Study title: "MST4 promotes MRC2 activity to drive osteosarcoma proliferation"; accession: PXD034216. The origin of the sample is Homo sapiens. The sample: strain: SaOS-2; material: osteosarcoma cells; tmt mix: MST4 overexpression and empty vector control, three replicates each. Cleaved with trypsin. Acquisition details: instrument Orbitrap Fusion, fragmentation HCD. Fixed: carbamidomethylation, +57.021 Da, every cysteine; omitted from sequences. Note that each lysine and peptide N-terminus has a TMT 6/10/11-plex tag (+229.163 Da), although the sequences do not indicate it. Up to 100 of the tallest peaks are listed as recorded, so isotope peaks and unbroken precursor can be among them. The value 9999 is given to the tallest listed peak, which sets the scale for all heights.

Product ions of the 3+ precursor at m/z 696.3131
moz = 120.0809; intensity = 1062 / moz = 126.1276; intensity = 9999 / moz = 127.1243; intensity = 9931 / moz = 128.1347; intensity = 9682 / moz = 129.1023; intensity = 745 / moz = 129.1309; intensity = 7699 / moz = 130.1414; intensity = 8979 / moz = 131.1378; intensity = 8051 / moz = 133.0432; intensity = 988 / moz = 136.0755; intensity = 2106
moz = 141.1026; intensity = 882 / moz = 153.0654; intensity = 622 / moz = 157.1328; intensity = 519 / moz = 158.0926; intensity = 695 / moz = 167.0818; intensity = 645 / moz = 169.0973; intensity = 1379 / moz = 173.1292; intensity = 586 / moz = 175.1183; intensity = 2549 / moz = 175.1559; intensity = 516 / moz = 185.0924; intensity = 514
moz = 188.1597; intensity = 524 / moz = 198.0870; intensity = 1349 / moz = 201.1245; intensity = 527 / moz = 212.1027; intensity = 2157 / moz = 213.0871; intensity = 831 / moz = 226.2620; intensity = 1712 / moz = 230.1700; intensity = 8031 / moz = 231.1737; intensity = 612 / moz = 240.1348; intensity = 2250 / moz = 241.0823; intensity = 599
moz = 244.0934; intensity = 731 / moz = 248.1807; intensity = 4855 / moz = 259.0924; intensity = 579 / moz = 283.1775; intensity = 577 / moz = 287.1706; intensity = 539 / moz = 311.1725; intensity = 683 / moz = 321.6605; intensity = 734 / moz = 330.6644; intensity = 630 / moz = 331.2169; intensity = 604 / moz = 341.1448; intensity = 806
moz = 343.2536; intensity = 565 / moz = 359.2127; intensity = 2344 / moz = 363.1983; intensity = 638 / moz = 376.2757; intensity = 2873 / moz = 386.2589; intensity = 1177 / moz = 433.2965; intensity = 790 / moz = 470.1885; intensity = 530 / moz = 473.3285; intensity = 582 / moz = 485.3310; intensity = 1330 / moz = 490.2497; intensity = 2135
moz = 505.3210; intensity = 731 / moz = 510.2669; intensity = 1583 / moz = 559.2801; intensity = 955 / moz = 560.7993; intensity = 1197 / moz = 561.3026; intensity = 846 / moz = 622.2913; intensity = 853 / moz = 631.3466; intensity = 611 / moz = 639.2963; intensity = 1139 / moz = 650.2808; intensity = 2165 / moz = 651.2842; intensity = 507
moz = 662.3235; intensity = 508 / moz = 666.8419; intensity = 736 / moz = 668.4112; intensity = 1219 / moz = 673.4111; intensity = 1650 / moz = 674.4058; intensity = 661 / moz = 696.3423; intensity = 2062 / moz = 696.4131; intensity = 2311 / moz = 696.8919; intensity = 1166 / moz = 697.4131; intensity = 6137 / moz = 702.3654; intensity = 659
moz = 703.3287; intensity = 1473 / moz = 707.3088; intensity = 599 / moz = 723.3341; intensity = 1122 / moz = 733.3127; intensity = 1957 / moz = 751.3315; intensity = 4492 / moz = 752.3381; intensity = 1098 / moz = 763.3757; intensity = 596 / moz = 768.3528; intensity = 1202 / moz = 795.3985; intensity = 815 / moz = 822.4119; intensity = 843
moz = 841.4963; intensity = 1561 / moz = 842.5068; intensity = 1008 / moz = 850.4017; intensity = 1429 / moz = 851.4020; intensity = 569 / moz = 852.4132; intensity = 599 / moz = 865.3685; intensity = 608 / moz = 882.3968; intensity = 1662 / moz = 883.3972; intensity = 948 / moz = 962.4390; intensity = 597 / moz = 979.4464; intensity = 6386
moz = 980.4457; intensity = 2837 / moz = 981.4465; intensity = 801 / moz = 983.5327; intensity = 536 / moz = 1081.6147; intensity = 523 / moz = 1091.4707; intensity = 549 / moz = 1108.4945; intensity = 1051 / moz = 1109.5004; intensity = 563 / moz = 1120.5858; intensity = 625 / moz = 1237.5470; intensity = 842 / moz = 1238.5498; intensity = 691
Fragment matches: 175.1183 y1 +R; 363.1983 y3 +TS; 510.2669 y4 +F; 768.3528 y6 +EE; 882.3968 y7 +N; 1237.5470 y10 +EEP; 359.2127 b1 +E; 490.2497 b2 +M; 650.2808 b3 +C; 751.3315 b4 +T; 850.4017 b5 +V; 979.4464 b6 +E; 1108.4945 b7 +E; 158.0926 y1-NH3; 865.3685 y7-NH3; 1091.4707 y9-NH3; 733.3127 b4-H2O; 331.2169 a1; 622.2913 a3; 723.3341 a4; 341.1448 internal-EPN; 470.1885 internal-EEPN; 120.0809 F immonium; 133.0432 C(cam) immonium; 230.1700 cleaved tag; 126.1276 reporter ion; 127.1243 reporter ion; 128.1347 reporter ion; 129.1309 reporter ion; 130.1414 reporter ion; 131.1378 reporter ion; 231.1737 cleaved tag iso1; 651.2842 b3 iso1; 752.3381 b4 iso1; 851.4020 b5 iso1; 883.3972 y7 iso1; 980.4457 b6 iso1; 981.4465 b6 iso2; 1109.5004 b7 iso1; 1238.5498 y10 iso1
Call: EMCTVEEPNEEFTSR (very high)
Modifications: only the fixed ones | Precursor mass error: -0.5 ppm | Matched intensity: 62% | Cleavages seen: 12 of 14 | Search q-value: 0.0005 | From protein: Circadian locomoter output cycles protein kaput (CLOCK, O15516) | Location: 265-279 | Observed mass: 2085.917 Da | Stretches of unproven order: T13-S14